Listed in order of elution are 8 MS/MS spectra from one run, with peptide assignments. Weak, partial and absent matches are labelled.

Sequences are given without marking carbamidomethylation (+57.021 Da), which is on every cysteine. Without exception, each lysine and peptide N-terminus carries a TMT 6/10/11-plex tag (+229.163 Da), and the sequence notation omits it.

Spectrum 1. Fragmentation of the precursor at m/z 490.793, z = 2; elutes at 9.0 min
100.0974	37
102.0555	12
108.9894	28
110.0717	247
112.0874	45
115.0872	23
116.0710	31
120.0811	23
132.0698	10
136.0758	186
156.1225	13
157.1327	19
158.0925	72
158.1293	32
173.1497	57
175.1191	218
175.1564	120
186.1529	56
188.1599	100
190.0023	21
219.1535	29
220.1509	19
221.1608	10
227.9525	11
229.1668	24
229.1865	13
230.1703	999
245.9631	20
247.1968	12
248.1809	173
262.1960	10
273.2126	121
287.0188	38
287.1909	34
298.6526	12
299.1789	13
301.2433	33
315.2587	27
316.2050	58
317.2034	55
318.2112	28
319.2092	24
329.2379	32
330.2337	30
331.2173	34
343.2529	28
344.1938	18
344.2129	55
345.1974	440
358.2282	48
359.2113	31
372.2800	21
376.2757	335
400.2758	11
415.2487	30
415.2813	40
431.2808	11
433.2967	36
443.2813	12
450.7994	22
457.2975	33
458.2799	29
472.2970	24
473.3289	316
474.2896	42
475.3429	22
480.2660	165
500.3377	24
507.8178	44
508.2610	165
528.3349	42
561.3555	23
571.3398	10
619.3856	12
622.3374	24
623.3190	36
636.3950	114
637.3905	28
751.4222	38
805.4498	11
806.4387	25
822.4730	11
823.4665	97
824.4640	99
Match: not identified
Observed mass: 979.571 Da

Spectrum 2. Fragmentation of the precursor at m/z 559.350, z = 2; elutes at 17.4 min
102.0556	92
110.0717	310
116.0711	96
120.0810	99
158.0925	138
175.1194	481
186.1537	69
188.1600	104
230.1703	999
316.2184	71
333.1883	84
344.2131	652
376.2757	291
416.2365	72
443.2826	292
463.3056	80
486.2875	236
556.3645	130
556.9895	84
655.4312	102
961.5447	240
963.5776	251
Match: no confident match
Observed mass: 1116.685 Da

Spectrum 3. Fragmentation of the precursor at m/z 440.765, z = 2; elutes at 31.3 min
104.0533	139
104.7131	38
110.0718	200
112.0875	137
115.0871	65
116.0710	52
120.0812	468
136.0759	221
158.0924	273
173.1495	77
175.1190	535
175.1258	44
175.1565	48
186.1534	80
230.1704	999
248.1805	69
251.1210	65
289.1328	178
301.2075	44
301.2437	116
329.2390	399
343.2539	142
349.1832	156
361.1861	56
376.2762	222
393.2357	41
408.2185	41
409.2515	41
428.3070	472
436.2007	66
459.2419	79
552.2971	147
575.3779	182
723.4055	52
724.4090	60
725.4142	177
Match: no confident match
Observed mass: 879.515 Da

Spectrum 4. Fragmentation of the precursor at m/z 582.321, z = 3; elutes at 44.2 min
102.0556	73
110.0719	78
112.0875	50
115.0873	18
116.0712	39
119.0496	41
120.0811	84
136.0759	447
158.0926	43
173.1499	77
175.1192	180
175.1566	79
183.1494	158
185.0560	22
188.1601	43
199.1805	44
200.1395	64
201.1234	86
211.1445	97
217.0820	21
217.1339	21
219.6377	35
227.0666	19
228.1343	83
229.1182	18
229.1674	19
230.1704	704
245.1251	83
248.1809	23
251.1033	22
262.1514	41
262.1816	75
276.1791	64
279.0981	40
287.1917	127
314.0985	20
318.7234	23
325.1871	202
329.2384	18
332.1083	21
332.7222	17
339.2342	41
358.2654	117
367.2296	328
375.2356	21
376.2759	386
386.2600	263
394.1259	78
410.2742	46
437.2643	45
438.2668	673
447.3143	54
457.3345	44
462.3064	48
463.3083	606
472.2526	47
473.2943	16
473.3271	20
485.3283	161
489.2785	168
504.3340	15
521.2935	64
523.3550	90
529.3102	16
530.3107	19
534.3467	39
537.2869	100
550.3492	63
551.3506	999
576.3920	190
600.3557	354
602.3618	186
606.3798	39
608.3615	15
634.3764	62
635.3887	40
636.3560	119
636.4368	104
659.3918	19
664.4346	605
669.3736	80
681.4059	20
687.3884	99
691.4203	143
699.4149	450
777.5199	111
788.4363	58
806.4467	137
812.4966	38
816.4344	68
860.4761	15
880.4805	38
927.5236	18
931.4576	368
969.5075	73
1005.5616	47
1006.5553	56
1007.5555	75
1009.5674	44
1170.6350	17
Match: none found
Observed mass: 1743.941 Da
Seems to contain ions of: HALIIYDDLSK, charge 3, m/z 582.67; its peaks: y1 (376.28); b2 (438.27); y2 (463.31); b3 (551.35); y3 (576.39); b4 (664.43); y4 (691.42); b5 (777.52); y5 (806.45); y6 (969.51); b8 (1170.64)

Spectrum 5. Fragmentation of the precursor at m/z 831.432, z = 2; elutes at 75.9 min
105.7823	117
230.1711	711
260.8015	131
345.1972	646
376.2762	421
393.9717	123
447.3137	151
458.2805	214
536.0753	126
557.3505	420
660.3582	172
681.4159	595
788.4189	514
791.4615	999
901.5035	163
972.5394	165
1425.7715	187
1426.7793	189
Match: no confident match
Observed mass: 1660.849 Da

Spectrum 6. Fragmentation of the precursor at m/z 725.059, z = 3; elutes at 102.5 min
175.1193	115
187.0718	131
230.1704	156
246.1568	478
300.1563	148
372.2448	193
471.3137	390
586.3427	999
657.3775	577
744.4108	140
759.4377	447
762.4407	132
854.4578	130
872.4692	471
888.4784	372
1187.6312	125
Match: unknown
Observed mass: 2172.155 Da
Seems to contain ions of: AAVDASQLGELEGILTEAR, charge 3, m/z 724.72; its peaks: y1 (175.12); y2 (246.16); b2 (372.24); b3 (471.31); b4 (586.34); b5 (657.38); b6 (744.41); y7 (759.44); b7 (872.47); y8 (888.48); y11 (1187.63)

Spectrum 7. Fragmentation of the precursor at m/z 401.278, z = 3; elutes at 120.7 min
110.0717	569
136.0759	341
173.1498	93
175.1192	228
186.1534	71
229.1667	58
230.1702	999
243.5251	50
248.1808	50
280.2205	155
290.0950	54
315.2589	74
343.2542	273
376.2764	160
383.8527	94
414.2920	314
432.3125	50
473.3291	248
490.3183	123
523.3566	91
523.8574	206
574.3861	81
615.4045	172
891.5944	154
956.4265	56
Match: none found
Observed mass: 1200.812 Da

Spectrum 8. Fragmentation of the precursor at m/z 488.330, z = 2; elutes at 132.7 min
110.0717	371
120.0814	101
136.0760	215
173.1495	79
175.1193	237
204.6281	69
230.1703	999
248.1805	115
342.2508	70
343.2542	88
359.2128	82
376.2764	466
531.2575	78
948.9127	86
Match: unidentified
Observed mass: 974.645 Da

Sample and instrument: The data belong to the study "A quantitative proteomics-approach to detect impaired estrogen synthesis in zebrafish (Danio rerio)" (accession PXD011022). Sample: Danio rerio. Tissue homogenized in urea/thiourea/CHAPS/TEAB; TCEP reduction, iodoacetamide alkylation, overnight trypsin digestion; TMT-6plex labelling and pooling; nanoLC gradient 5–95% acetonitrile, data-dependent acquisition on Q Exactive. Conditions of this sample: material: testis; time: 21 days exposure. The proteins had been digested by trypsin. Instrument used: Q Exactive.